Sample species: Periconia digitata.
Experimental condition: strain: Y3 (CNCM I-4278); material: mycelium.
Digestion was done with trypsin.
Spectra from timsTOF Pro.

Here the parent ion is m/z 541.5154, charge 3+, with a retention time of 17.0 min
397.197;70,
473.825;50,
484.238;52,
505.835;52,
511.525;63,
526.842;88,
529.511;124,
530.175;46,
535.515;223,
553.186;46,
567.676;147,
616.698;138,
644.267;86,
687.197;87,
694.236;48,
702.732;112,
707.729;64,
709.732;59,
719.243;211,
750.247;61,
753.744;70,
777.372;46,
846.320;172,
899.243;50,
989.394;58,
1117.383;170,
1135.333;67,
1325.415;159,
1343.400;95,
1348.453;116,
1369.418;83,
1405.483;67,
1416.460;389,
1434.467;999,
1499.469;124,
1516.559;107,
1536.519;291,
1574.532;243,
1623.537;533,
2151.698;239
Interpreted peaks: y12 1434.47, y12-H2O 1416.46, precursor-H2O+++ 535.52, y10++ 616.70, y5 644.27, y4 484.24, y7 899.24
Proposed peptide: STSDVSFSDC(+57.02)SSYK with an iron(III) ion in place of three protons (+52.911 Da) (unlocalised)
How sure: 40%
Competing matches: none